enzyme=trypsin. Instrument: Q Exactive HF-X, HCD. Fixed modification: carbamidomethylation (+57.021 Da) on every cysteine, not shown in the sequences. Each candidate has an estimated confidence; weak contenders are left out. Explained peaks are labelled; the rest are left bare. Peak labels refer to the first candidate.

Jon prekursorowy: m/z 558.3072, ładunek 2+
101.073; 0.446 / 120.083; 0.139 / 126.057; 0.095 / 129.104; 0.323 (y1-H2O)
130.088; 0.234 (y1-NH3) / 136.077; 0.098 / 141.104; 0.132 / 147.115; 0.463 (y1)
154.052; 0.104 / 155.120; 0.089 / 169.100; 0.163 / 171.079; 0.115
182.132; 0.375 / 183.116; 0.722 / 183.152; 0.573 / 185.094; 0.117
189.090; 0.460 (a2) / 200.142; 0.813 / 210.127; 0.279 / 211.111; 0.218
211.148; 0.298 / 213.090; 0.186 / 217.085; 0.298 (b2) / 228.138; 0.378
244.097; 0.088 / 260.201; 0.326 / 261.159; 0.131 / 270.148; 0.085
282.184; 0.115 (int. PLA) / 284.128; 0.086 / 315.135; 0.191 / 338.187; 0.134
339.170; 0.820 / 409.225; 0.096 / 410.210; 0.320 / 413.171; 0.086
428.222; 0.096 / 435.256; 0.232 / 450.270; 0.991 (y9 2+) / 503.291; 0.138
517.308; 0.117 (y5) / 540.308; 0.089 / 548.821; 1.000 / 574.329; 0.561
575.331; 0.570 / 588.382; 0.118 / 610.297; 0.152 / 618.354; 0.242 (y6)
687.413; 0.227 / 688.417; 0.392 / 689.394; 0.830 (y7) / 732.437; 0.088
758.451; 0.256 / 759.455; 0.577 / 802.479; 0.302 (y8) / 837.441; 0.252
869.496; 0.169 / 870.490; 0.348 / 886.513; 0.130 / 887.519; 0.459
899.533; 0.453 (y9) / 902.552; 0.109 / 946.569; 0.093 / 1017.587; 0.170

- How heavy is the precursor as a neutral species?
  The m/z less the proton mass (1.00728), all multiplied by 2, is 1114.600 Da.

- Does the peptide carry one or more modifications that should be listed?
  No, there is none to report.

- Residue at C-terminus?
  Lysine, symbol K.

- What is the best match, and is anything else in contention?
  SEPLATGLAEK
Reliability: 99%
Other possibilities: -

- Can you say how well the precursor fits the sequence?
  Calculated m/z 558.3008 implies an error of +11.5 ppm.

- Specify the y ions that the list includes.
  y1, y5, y6, y7, y8 and y9.